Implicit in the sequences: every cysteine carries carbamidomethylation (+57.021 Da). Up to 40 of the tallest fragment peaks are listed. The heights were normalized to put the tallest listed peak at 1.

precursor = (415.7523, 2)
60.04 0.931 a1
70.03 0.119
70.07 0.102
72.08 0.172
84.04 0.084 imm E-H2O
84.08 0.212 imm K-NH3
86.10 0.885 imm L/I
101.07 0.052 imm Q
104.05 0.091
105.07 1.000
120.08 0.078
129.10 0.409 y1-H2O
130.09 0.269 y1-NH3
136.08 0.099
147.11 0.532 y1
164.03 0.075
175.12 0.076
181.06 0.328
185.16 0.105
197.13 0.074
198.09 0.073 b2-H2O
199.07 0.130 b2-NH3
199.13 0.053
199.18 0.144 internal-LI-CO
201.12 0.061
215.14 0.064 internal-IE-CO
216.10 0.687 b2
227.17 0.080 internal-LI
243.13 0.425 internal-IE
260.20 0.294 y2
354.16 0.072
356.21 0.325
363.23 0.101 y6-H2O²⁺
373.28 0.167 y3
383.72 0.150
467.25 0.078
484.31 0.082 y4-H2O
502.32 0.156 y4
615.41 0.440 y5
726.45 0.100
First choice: SQIELIK
Chance of being right: 99%
Alternatives: none in contention
Molecular formula: C37H67N9O12
Calculated mass: 829.4909 Da
Mass error: -1.0 ppm
Share of listed intensity explained: 66%
Bonds covered: 5 of 6
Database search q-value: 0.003
Protein match: Translation machinery-associated protein 20 (TMA20, P89886)
Species: Saccharomyces cerevisiae
Precursor neutral mass: 829.490 Da
Order not shown by the fragments: S1-Q2

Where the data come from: organism=Saccharomyces cerevisiae. Experimental condition: strain: S288c (ATCC 204508); material: tryptic digest of whole cells with spiked-in protein digests; spike-in mixture: sample 1. Enzymatic digestion was performed using trypsin. These are HCD spectra acquired on Q Exactive.